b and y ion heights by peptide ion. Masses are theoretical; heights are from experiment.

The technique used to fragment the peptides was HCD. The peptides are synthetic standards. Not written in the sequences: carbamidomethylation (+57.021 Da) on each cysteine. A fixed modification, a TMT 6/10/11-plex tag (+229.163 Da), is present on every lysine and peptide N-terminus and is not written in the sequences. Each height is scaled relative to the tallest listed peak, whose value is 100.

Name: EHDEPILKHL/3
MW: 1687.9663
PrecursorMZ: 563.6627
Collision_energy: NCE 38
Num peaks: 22
132.102 11 y(1)
248.639 35 b(2)(2+)
269.161 76 y(2)
306.153 92 b(3)(2+)
313.713 10 y(3)(2+)
359.213 42 b(1)
370.255 15 y(4)(2+)
370.674 61 b(4)(2+)
419.201 100 b(5)(2+)
426.797 2 y(5)(2+)
475.323 11 y(6)(2+)
475.743 8 b(6)(2+)
496.272 43 b(2)
611.299 90 b(3)
626.419 53 y(3)
710.914 14 b(8)(2+)
739.503 30 y(4)
740.341 58 b(4)
837.394 6 b(5)
852.587 7 y(5)
949.640 8 y(6)
1063.562 4 b(7)

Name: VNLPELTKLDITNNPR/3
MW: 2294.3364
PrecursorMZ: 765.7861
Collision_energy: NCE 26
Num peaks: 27
175.119 3 y(1)
272.172 16 y(2)
329.239 20 b(1)
386.215 4 y(3)
443.282 8 b(2)
500.258 2 y(4)
556.366 16 b(3)
601.305 4 y(5)
650.383 3 y(9)(2+)
677.429 18 b(8)(2+)
700.907 5 y(10)(2+)
714.389 51 y(6)
733.971 16 b(9)(2+)
757.449 23 y(11)(2+)
782.461 11 b(5)
791.484 100 b(10)(2+)
829.416 6 y(7)
848.026 6 b(11)(2+)
870.496 22 y(13)(2+)
895.545 1 b(6)
898.550 3 b(12)(2+)
927.038 3 y(14)(2+)
942.500 3 y(8)
955.572 5 b(13)(2+)
984.060 18 y(15)(2+)
1012.593 14 b(14)(2+)
1061.120 3 b(15)(2+)

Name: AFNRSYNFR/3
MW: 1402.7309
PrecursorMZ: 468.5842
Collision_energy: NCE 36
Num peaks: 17
175.119 95 y(1)
301.207 70 b(1)
322.187 23 y(2)
359.714 33 b(4)(2+)
403.230 20 b(5)(2+)
421.717 6 y(6)(2+)
436.230 59 y(3)
448.276 61 b(2)
478.738 6 y(7)(2+)
484.761 24 b(6)(2+)
541.783 100 b(7)(2+)
552.273 25 y(8)(2+)
562.319 32 b(3)
599.294 65 y(4)
615.317 37 b(8)(2+)
686.326 97 y(5)
1082.558 4 b(7)

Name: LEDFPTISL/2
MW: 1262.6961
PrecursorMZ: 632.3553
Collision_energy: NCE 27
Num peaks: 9
132.102 13 y(1)
219.134 100 y(2)
332.218 14 y(3)
472.297 5 b(2)
530.318 10 y(5)
587.324 22 b(3)
734.392 86 b(4)
932.493 97 b(6)
1045.577 56 b(7)

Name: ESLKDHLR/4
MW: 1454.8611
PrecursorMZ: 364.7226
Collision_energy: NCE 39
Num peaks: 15
175.119 91 y(1)
213.135 32 y(3)(2+)
270.648 10 y(4)(2+)
288.203 100 y(2)
299.854 3 y(5)(3+)
390.229 5 b(6)(3+)
425.262 78 y(3)
427.924 2 b(7)(3+)
446.245 62 b(2)
449.277 21 y(5)(2+)
458.797 8 b(4)(2+)
505.819 4 y(6)(2+)
516.310 20 b(5)(2+)
540.289 32 y(4)
559.329 3 b(3)

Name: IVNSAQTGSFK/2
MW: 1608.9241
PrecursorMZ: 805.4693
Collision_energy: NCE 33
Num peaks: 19
343.254 100 b(1)
376.276 65 y(1)
442.323 53 b(2)
523.344 21 y(2)
556.366 27 b(3)
610.376 13 y(3)
643.398 29 b(4)
667.398 40 y(4)
714.435 28 b(5)
768.445 46 y(5)
842.493 22 b(6)
896.504 34 y(6)
943.541 14 b(7)
967.541 30 y(7)
1054.573 22 y(8)
1087.594 12 b(9)
1168.616 45 y(9)
1234.663 14 b(10)
1267.684 42 y(10)

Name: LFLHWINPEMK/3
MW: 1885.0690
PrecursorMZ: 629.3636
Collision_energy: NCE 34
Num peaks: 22
343.254 3 b(1)
367.209 22 y(4)(2+)
370.736 100 b(4)(2+)
376.276 18 y(1)
424.231 3 y(5)(2+)
463.776 69 b(5)(2+)
490.323 12 b(2)
507.316 31 y(2)
520.318 17 b(6)(2+)
577.340 30 b(7)(2+)
603.407 61 b(3)
625.866 2 b(8)(2+)
636.359 14 y(3)
690.387 2 b(9)(2+)
733.412 90 y(4)
740.466 81 b(4)
847.455 49 y(5)
926.545 6 b(5)
960.539 14 y(6)
1039.629 4 b(6)
1146.618 2 y(7)
1153.672 4 b(7)